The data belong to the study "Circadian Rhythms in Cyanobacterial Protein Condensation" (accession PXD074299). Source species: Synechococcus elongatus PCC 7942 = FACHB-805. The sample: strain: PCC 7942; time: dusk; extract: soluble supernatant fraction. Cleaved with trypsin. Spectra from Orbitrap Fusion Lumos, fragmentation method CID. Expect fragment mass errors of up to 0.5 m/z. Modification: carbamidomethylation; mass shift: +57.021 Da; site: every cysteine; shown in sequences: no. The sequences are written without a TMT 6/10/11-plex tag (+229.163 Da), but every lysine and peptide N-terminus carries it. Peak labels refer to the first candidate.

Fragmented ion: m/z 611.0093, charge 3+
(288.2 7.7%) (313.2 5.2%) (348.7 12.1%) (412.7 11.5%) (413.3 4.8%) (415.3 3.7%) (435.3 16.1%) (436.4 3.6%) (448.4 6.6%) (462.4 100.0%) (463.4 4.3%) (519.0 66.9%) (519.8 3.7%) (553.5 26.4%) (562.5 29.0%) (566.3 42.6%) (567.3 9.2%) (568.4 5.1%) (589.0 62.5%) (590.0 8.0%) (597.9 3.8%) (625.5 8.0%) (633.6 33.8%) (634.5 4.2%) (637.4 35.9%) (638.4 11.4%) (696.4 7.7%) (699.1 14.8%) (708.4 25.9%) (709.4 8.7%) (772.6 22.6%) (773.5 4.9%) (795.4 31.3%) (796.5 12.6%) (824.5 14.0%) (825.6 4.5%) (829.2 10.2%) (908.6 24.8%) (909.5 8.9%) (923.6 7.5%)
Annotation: 288.2 y2 +LR, 435.3 y3 +M[Oxidation], 566.3 y4 +M, 637.4 y5 +A, 708.4 y6 +A, 795.4 y7 +S, 908.6 y8 +L, 415.3 b2 +AN, 625.5 b4 +PL, 696.4 b5 +A, 824.5 b6 +Q, 923.6 b7 +V, 462.4 b7++, 519.0 b8++ +L, 562.5 b9++ +S, 597.9 b10++ +A, 633.6 b11++ +A, 699.1 b12++ +M, 772.6 b13++ +M[Oxidation], 829.2 b14++ +L, 553.5 b9-H2O++, 589.0 b10-H2O++, 436.4 y3 iso1, 567.3 y4 iso1, 638.4 y5 iso1, 709.4 y6 iso1, 796.5 y7 iso1, 825.6 b6 iso1, 909.5 y8 iso1
Top candidate: ANPLAQVLSAAMM[Oxidation]LR [probable]
Modifications: oxidation on M13 | Theoretical neutral mass: 1830.0059 Da | Precursor mass error: +0.1 ppm | Cleavages seen: 12 of 14 | Protein match: 3-isopropylmalate dehydrogenase (leuB, Q31N34) | Residues: 295-309 | Taxon: Synechococcus elongatus | Measured neutral mass: 1830.006 Da | Order taken from the database: A1-N2, P3-L4